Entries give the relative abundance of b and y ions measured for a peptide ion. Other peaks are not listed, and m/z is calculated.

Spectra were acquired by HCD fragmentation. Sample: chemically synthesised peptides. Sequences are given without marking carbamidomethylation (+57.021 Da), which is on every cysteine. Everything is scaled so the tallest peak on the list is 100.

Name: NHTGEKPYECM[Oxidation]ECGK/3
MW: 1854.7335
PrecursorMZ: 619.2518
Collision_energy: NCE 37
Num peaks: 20
147.113 16 y(1)
204.134 28 y(2)
252.109 100 b(2)
353.157 9 b(3)
364.165 49 y(3)
400.640 1 y(6)^2+
493.208 18 y(4)
528.741 2 b(9)^2+
539.221 14 b(5)
595.220 11 y(9)^2+
608.756 2 b(10)^2+
640.243 7 y(5)
659.267 7 y(10)^2+
667.316 5 b(6)
752.299 6 y(12)^2+
800.274 16 y(6)
802.823 10 y(13)^2+
929.316 17 y(7)
1092.380 13 y(8)
1189.432 30 y(9)

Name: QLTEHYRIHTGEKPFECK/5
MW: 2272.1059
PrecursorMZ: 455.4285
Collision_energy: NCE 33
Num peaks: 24
147.113 40 y(1)
242.150 5 b(2)
307.143 88 y(2)
340.657 89 y(5)^2+
393.540 5 b(9)^3+
404.705 18 y(6)^2+
427.223 5 b(10)^3+
436.186 23 y(3)
446.230 13 b(11)^3+
489.244 13 b(12)^3+
497.737 44 y(8)^2+
521.277 11 b(8)^2+
548.261 26 y(9)^2+
555.612 20 y(13)^3+
564.294 8 b(14)^3+
583.254 57 y(4)
589.807 7 b(9)^2+
601.298 42 y(14)^3+
640.331 5 b(10)^2+
644.312 8 y(15)^3+
677.995 7 y(16)^3+
680.307 100 y(5)
733.363 8 b(12)^2+
808.402 7 y(6)

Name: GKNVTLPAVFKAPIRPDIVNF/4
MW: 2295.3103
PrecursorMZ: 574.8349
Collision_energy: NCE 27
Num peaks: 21
166.086 45 y(1)
186.124 14 b(2)
280.129 10 y(2)
300.167 3 b(3)
399.235 9 b(4)
492.282 2 y(4)
500.283 2 b(5)
531.659 2 b(15)^3+
602.353 41 b(17)^3+
613.367 6 b(6)
613.866 7 b(12)^2+
640.047 100 b(18)^3+
673.070 49 b(19)^3+
704.405 2 y(19)^3+
711.084 48 b(20)^3+
842.483 5 y(15)^2+
880.525 5 b(9)
903.025 3 b(17)^2+
959.567 8 b(18)^2+
973.547 4 y(8)
1009.102 5 b(19)^2+

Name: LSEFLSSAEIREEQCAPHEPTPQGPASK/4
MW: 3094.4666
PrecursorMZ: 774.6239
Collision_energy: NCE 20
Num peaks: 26
201.123 27 b(2)
330.166 11 b(3)
477.234 18 b(4)
590.318 11 b(5)
623.315 3 y(12)^2+
658.833 1 y(13)^2+
673.650 3 y(18)^3+
677.350 3 b(6)
684.367 2 y(7)
711.344 6 y(19)^3+
738.676 1 b(19)^3+
738.849 2 y(14)^2+
746.370 5 b(13)^2+
754.359 8 y(20)^3+
778.038 13 y(21)^3+
807.048 28 y(22)^3+
810.399 1 b(14)^2+
836.059 100 y(23)^3+
837.060 41 b(22)^3+
873.754 61 y(24)^3+
882.468 6 y(9)
922.777 58 y(25)^3+
965.791 59 y(26)^3+
994.801 40 y(27)^3+
1011.511 1 y(10)
1077.546 1 b(10)

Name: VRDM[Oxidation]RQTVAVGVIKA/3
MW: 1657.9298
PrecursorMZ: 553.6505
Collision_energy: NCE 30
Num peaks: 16
218.150 33 y(2)
256.177 1 b(2)
331.234 4 y(3)
337.674 2 b(5)^2+
371.204 14 b(3)
487.324 1 y(5)
501.761 1 b(8)^2+
537.280 4 b(9)^2+
586.392 1 y(6)
586.814 2 b(10)^2+
615.325 27 b(11)^2+
644.874 7 y(12)^2+
664.859 100 b(12)^2+
702.387 1 y(13)^2+
721.401 99 b(13)^2+
785.448 1 b(14)^2+

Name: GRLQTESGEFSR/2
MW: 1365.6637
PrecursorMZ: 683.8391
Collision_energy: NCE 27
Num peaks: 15
175.119 55 y(1)
214.130 15 b(2)
262.151 9 y(2)
327.214 11 b(3)
409.219 66 y(3)
455.272 8 b(4)
682.315 77 y(6)
685.363 62 b(6)
811.358 31 y(7)
912.406 41 y(8)
958.459 100 b(9)
1040.464 31 y(9)
1105.527 13 b(10)
1153.548 34 y(10)
1192.559 16 b(11)

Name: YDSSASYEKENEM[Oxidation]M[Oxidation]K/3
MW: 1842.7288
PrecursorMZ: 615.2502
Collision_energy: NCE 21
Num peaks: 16
279.098 40 b(2)
342.638 1 y(5)^2+
366.130 5 b(3)
407.159 1 y(6)^2+
441.184 1 y(3)
453.162 1 b(4)
471.207 1 y(7)^2+
524.199 1 b(5)
535.728 2 y(8)^2+
617.260 5 y(9)^2+
660.776 18 y(10)^2+
684.269 1 y(5)
696.294 17 y(11)^2+
739.811 15 y(12)^2+
783.327 100 y(13)^2+
840.840 32 y(14)^2+

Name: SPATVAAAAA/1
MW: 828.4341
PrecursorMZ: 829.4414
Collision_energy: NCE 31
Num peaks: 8
185.092 24 b(2)
256.129 56 b(3)
357.177 100 b(4)
456.245 63 b(5)
527.282 95 b(6)
598.320 82 b(7)
669.357 40 b(8)
740.394 17 b(9)